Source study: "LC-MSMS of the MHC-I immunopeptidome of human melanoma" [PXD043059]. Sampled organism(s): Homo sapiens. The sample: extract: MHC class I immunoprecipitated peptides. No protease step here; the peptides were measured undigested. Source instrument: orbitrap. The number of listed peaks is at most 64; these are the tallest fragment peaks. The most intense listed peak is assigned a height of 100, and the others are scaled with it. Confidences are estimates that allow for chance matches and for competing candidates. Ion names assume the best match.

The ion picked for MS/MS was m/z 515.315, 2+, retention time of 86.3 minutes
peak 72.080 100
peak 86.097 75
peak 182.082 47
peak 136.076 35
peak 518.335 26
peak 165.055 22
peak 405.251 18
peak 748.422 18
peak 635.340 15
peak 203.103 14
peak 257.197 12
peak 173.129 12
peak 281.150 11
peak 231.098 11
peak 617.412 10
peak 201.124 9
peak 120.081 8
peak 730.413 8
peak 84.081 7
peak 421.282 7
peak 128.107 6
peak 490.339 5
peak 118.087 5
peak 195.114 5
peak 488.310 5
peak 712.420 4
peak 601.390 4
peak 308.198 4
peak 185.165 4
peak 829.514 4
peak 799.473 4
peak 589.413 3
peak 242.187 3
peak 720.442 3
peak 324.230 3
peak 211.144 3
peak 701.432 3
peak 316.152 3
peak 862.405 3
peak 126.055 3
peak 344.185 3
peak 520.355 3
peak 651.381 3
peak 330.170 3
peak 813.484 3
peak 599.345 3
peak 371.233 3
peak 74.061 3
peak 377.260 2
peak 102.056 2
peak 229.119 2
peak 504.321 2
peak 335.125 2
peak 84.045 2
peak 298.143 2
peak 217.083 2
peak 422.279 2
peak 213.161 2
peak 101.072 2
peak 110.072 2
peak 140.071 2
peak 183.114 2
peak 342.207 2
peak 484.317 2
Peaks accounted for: 118.087 [y1 +V], 488.310 [y4 +KEL], 601.390 [y5 +L], 829.514 [y7 +DL], 201.124 [b2 +VT], 316.152 [b3 +D], 213.161 [y2-18], 342.207 [y3-18], 183.114 [b2-18], 298.143 [b3-18], 173.129 [a2], 330.170 [internal TDL], 371.233 [internal LKE], 484.317 [internal LLKE], 72.080 [imm V], 74.061 [imm T], 84.045 [imm E-18], 84.081 [imm K-17], 86.097 [imm L/I], 102.056 [imm E]
Candidates, best first: {"VTDLLKELV": "95%"}
Chemical formula: C47H84N10O15; Bond coverage: 5 of 8; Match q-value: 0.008; Protein match: Selenocysteine insertion sequence-binding protein 2 (SECISBP2, Q96T21); Protein positions: 645-653; Organism: Homo sapiens; Observed mass: 1028.615 Da